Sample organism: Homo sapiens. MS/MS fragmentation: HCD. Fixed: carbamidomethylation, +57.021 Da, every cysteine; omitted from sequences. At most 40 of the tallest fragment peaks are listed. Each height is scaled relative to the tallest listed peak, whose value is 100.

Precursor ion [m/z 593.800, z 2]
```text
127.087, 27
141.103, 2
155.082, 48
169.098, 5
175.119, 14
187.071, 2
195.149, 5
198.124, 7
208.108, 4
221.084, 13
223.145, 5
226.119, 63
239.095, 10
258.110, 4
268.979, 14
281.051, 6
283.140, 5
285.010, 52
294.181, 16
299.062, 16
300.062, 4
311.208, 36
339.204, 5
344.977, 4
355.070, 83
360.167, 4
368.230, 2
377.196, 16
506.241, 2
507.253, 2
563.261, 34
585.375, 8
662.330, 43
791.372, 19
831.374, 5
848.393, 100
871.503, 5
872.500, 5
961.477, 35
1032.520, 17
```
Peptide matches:
* GPALGEVGEAMR, 0.99
Modified residues: none
Elemental formula: C49H83N15O17S
Calculated monoisotopic mass: 1185.5812 Da
Bond coverage: 9 of 11
Organism: Homo sapiens
Observed mass: 1185.585 Da
Annotated peaks:
```text
127.087, 27 [a2+]
141.103, 2 [int. PA-CO]
155.082, 48 [b2+]
169.098, 5 [int. PA]
175.119, 14 [y1+]
187.071, 2 [int. GE]
195.149, 5 [?]
198.124, 7 [a3+]
208.108, 4 [b3-H2O+]
221.084, 13 [?]
223.145, 5 [?]
226.119, 63 [b3+]
239.095, 10 [?]
258.110, 4 [int. GEA]
268.979, 14 [?]
281.051, 6 [?]
283.140, 5 [?]
285.010, 52 [?]
294.181, 16 [?]
299.062, 16 [?]
300.062, 4 [?]
311.208, 36 [a4+]
339.204, 5 [b4+]
344.977, 4 [?]
355.070, 83 [?]
360.167, 4 [y3-NH3+]
368.230, 2 [?]
377.196, 16 [y3+]
506.241, 2 [y4+]
507.253, 2 [b6-H2O+]
563.261, 34 [y5+]
585.375, 8 [?]
662.330, 43 [y6+]
791.372, 19 [y7+]
831.374, 5 [y8-NH3+]
848.393, 100 [y8+]
871.503, 5 [?]
872.500, 5 [?]
961.477, 35 [y9+]
1032.520, 17 [y10+]
```